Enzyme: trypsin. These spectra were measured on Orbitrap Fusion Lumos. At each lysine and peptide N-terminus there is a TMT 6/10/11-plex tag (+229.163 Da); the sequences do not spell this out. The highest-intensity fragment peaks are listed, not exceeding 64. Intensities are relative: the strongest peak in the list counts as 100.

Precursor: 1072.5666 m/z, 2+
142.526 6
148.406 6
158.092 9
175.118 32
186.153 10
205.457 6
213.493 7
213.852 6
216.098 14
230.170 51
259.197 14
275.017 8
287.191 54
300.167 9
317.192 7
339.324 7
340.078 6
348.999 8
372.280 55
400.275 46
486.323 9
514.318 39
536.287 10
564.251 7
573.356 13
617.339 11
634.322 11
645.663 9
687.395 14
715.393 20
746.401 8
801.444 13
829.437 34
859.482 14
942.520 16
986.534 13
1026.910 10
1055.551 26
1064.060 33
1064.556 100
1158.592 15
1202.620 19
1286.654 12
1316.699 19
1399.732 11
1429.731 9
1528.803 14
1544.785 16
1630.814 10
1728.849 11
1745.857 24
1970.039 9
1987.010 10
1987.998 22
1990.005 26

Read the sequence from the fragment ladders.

Precursor record: m/z 1072.5666 | charge 2+ | neutral mass 2143.119 Da.

With water plus a proton (19.018) as the starting point, the y ladder from the C-terminus reads:
y1 175.118: +156.100 = R
y3 317.192: +142.074 = maybe A + A
y(n) 617.339: +300.147 = a stretch that the mass alone does not identify
y(n) 986.534: +369.195 = a stretch that the mass alone does not identify
y(n) 1202.620: +216.086 = a mass that would fit C + L/I, or D + T, or E + S
y(n) 1429.731: +227.111 = a mass that would fit L/I + N, or Q + V
y(n) 1630.814: +201.083 = a mass that would fit N + S
Subtracting the last y ion from MH+: 513.31 = a mass that would fit Q + R, after taking off the terminal +229.16

From the N-terminus, the b series, with one proton (1.007) as its origin:
b1 287.191: +286.184 = G with the terminal +229.16
b2 400.275: +113.084 = L/I
b3 514.318: +114.043 = N
b5 715.393: +201.075 = a mass that would fit N + S
b6 829.437: +114.044 = N
b7 942.520: +113.083 = L/I
b9 1158.592: +216.072 = a mass that would fit D + T, or E + S
b10 1286.654: +128.062 = Q
b11 1399.732: +113.078 = L/I

Across the two ladders, b 1399.732 to the complement of y 617.339: 128.06 = Q

Together the steps give GLN<gap 201.075>NL<gap 216.072>QLQ<gap 300.147><gap 142.074>R, with each open stretch written as its mass. L is written for L/I.

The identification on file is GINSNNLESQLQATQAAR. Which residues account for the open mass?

201.075 Da is SN, whose residues add up to 201.075.
216.072 Da is ES, whose residues add up to 216.075.
300.147 Da is ATQ, whose residues add up to 300.143.
142.074 Da is AA, whose residues add up to 142.074.
The peptide's calculated mass is 2143.118 Da.

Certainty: 0.99
Fragment assignments:
* 158.092 = y1-NH3+
* 175.118 = y1+
* 216.098 = internal SQ
* 230.170 = tag ion
* 259.197 = a1+
* 287.191 = b1+
* 300.167 = y3-NH3+
* 317.192 = y3+
* 372.280 = a2+
* 400.275 = b2+
* 486.323 = a3+
* 514.318 = b3+
* 617.339 = y6+
* 687.395 = a5+
* 715.393 = b5+
* 801.444 = a6+
* 829.437 = b6+
* 942.520 = b7+
* 986.534 = y9+
* 1055.551 = y10-H2O+
* 1064.060 = prec-NH3++
* 1158.592 = b9+
* 1202.620 = y11+
* 1286.654 = b10+
* 1399.732 = b11+
* 1429.731 = y13+
* 1630.814 = y15+
* 1970.039 = b17+